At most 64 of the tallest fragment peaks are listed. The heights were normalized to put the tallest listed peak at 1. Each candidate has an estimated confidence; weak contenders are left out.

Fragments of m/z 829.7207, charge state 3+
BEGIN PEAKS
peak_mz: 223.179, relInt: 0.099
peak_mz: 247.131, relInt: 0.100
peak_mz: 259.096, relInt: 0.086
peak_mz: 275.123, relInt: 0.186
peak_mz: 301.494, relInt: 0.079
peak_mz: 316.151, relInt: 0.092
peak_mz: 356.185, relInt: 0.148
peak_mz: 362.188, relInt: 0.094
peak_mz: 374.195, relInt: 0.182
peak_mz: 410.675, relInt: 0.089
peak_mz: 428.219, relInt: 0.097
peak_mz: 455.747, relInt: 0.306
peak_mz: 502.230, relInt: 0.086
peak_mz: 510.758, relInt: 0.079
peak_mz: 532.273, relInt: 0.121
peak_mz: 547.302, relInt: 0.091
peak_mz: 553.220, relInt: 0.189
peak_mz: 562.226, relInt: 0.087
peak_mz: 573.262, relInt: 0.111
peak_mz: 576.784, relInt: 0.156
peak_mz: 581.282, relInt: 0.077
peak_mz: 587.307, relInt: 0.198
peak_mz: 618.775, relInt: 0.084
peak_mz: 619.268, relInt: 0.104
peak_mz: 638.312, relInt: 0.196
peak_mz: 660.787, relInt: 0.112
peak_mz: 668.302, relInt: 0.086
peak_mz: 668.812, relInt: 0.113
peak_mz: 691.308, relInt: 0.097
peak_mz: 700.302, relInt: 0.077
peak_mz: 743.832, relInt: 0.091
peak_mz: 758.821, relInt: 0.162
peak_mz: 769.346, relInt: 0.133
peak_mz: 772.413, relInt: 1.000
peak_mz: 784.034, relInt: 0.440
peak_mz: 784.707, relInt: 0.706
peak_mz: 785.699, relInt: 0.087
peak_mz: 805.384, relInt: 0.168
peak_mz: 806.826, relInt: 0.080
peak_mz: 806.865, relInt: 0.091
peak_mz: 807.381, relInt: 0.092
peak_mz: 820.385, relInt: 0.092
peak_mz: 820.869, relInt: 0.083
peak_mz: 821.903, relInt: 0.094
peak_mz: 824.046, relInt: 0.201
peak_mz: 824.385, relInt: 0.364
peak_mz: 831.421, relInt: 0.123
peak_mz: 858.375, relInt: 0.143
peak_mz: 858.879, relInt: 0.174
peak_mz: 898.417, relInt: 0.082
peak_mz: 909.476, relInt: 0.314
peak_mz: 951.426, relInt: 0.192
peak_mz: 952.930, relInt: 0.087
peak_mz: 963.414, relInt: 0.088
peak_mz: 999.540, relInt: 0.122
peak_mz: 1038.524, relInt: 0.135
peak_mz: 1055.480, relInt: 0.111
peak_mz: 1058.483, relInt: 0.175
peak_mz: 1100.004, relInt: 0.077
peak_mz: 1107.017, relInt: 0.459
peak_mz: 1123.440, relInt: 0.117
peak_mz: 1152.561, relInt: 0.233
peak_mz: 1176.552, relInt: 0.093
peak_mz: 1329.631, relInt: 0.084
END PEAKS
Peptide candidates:
  HHVNVC(cam)ESC(cam)LVNEHPQC(cam)IVR | 99%
Modifications: carbamidomethylation on C6, carbamidomethylation on C9 and carbamidomethylation on C17
Chemical formula: C102H163N35O32S3
Calculated mass: 2486.1366 Da
Share of listed intensity explained: 50%
Backbone bonds with an ion: 11 of 19
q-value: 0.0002
Neutral mass: 2486.140 Da
Stretches of unproven order: N4-V5, C6-S8, L10-V11, P15-Q16, C17-R20
Annotation: 247.131 is a2, 275.123 is b2, 356.185 is b3-H2O, 374.195 is b3, 510.758 is y8-H2O 2+, 547.302 is y4, 553.220 is b9-H2O 2+, 562.226 is b9 2+, 576.784 is y9 2+, 587.307 is b5, 668.302 is b11 2+, 772.413 is y6, 784.034 is y19 3+, 824.046 is precursor-NH3 3+, 824.385 is precursor-NH3 3+ isotope, 858.375 is b14 2+, 858.879 is b14 2+ isotope, 909.476 is y7, 963.414 is b8, 1038.524 is y8, 1107.017 is y18 2+, 1123.440 is b9, 1152.561 is y9

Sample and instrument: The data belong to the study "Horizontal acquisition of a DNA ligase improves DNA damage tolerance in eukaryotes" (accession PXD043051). The sample comes from Adineta vaga. Sample details: material: whole animal soluble protein extract. The protease here was trypsin. The experiment used timsTOF Pro as its mass spectrometer.